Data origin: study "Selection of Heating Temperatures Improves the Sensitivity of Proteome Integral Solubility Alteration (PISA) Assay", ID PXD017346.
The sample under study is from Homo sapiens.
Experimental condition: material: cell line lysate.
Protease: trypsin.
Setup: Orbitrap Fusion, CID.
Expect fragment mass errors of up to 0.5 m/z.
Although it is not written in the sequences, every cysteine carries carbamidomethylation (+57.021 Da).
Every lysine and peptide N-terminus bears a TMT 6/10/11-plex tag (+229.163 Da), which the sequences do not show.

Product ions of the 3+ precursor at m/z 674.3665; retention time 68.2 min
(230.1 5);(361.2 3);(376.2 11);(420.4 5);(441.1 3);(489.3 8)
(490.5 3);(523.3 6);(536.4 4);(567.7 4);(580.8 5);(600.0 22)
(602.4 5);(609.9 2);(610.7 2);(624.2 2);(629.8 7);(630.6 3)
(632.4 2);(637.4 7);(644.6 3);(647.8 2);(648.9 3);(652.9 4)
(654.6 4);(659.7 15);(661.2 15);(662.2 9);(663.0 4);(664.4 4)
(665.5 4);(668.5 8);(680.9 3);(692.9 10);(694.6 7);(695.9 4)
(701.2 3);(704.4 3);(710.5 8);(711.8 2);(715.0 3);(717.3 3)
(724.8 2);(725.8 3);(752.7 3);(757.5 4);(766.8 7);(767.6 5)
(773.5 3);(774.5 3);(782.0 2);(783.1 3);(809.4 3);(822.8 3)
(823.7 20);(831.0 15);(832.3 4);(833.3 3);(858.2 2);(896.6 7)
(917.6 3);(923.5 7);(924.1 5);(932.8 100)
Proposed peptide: unassigned
Neutral mass: 2020.078 Da